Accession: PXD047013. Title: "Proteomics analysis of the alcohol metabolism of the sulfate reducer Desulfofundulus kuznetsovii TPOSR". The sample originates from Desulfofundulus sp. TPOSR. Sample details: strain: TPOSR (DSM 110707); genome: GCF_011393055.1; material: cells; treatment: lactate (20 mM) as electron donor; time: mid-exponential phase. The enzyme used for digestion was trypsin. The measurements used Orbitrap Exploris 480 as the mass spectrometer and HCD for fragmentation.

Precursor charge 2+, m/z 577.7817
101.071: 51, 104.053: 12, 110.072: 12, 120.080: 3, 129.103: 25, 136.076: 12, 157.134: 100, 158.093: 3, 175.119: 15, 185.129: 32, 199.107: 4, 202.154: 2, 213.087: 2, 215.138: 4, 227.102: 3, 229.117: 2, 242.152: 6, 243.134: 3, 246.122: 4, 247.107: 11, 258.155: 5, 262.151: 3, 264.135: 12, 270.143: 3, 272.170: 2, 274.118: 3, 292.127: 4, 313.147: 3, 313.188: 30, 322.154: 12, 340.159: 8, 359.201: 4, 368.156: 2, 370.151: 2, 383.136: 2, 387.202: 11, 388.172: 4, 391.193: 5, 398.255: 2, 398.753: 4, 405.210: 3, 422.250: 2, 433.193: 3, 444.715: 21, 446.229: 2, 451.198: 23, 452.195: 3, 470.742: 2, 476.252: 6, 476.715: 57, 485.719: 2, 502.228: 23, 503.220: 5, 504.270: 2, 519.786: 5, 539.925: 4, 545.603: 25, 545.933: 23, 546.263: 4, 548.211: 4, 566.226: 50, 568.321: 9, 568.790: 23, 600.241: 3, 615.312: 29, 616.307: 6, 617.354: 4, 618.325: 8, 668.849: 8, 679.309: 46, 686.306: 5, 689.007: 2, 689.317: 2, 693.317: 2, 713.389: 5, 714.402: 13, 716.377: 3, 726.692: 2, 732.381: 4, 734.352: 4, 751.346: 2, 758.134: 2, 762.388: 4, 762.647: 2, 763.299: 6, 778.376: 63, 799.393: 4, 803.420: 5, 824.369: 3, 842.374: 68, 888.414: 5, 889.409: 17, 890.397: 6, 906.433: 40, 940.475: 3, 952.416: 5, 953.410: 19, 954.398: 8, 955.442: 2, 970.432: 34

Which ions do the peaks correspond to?
101.07 [Imm-Q], 104.05 [Imm-M], 136.08 [Imm-Y], 157.13 [a2+], 158.09 [y1-NH3+], 175.12 [y1+], 185.13 [b2+], 229.12 [LD internal], 242.15 [IQ internal], 258.16 [y2-CH4SO+], 313.19 [b3+], 322.15 [y2+], 340.16 [y5++], 387.20 [y3-CH4SO+], 451.20 [y3+], 476.25 [b4+], 476.72 [y7-H2O++], 485.72 [y7++], 502.23 [y4-CH4SO+], 548.21 [y4-H2O+], 566.23 [y4+], 615.31 [y5-CH4SO+], 679.31 [y5+], 778.38 [y6-CH4SO+], 824.37 [y6-H2O+], 842.37 [y6+], 906.43 [y7-CH4SO+], 952.42 [y7-H2O+], 953.41 [y7-NH3+], 970.43 [y7+]

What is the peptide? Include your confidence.
AIQYLDEM(+15.99)R
Chance of being right: 99%

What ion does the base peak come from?
The ion a2+ accounts for m/z 157.134: the first 2 residues (AI), charge 1+, minus CO.

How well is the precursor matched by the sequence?
From the calculated m/z, 577.7792, an error of +4.4 ppm follows.

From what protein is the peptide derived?
Fe-S oxidoreductase (SAMN02745219_00879, A0A1M6DAP5, Desulfofundulus thermosubterraneus), residues 35 to 43.